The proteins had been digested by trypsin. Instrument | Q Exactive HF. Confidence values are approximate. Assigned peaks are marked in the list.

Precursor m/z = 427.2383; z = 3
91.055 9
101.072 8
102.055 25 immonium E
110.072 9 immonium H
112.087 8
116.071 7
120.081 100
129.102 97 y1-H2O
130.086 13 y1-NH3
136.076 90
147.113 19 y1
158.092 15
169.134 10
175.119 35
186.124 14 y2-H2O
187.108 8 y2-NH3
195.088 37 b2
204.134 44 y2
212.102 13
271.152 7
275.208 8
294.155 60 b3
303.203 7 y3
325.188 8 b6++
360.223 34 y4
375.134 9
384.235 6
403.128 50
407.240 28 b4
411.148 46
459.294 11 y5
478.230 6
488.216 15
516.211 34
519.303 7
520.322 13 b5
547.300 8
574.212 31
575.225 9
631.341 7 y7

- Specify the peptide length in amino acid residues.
  Number of residues: 13.

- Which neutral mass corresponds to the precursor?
  The value is 1278.693 Da, the product of (m/z − 1.00728) and 3.

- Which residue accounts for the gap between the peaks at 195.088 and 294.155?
  Gap of 99.067 observed, consistent with residue mass 99.068 for valine (V).

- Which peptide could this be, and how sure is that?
  1. GHVLLEGDVGVGK	near certain, 99%